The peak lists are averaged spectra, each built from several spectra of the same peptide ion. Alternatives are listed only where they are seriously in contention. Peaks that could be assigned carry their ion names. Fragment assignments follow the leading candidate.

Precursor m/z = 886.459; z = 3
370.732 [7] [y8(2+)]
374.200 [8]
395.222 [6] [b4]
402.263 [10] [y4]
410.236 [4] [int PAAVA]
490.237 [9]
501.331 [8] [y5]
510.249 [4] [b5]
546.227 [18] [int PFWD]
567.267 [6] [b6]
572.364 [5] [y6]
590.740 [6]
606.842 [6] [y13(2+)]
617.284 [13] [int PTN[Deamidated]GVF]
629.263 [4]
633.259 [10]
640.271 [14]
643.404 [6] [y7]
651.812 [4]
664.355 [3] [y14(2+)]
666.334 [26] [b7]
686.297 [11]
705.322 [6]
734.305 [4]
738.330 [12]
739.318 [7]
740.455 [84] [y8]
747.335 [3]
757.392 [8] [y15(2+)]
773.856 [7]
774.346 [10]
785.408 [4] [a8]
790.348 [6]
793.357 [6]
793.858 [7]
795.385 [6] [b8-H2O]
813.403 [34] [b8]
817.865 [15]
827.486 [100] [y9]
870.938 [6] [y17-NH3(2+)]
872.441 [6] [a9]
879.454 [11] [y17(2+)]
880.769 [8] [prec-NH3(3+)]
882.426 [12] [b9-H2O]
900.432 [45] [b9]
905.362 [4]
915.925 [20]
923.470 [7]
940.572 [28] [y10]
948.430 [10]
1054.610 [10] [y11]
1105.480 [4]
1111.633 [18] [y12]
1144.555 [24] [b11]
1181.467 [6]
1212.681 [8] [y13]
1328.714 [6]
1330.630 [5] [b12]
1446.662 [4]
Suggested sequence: PVPTN[Deamidated]GVFSPFWDTGNLSPAAVAAIK, probability 99%
Formula: C124H185N29O36 | Theoretical neutral mass: 2656.3537 Da | Intensity explained: 72% | Bond coverage: 18 of 25 | Stretches of unproven order: P1-T4, P10-F11, A23-K26

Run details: Sample species: Zea mays. The technique used to fragment the peptides was CID.